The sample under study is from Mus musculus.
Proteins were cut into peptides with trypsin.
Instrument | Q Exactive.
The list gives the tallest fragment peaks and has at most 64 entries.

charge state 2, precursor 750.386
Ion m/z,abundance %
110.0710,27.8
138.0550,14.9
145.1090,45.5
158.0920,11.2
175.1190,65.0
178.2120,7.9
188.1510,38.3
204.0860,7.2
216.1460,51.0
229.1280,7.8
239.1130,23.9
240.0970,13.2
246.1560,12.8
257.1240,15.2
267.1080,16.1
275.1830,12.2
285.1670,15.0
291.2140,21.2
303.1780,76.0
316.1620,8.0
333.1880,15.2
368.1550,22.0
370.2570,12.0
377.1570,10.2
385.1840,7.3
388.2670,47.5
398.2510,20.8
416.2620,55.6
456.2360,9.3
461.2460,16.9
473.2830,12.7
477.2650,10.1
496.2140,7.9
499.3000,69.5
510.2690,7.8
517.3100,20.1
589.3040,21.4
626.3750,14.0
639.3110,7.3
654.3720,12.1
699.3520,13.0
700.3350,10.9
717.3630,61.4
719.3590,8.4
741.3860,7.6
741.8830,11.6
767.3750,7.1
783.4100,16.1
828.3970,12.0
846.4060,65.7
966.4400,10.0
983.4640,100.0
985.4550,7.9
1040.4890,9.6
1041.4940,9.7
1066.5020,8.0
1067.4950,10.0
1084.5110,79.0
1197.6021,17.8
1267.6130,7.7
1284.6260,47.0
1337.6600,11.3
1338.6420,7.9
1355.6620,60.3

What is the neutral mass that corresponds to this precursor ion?
Mass (neutral) 1498.757 Da, computed as (m/z − 1.00728) × 2.

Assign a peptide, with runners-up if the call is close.
(itraq4)-ASLTHEQQQSAR, firm, 99%

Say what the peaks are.
Imm-H 110.07, cleaved tag 145.11, y(1)-NH3 158.09, y(1) 175.12, a(1) 188.15, b(1) 216.15, y(2)-NH3 229.13, int. TH 239.11, y(2) 246.16, int. QQ 257.12, int. HE 267.11, a(2) 275.18, b(2)-H2O 285.17, b(2) 303.18, y(3)-NH3 316.16, y(3) 333.19, int. THE 368.16, int. QQQ 385.18, a(3) 388.27, b(3)-H2O 398.25, b(3) 416.26, b(7)++ 456.24, y(4) 461.25, int. THEQ 496.21, b(4)-H2O 499.30, b(4) 517.31, y(5) 589.30, a(5) 626.38, b(5) 654.37, y(6)-H2O 699.35, y(6)-NH3 700.34, y(6) 717.36, precursor-H2O++ 741.39, precursor-H2O++ M+1 741.88, b(6) 783.41, y(7)-H2O 828.40, y(7) 846.41, y(8)-NH3 966.44, y(8) 983.46, y(9)-H2O 1066.50, y(9)-NH3 1067.50, y(9) 1084.51, y(10) 1197.60, y(11) 1284.63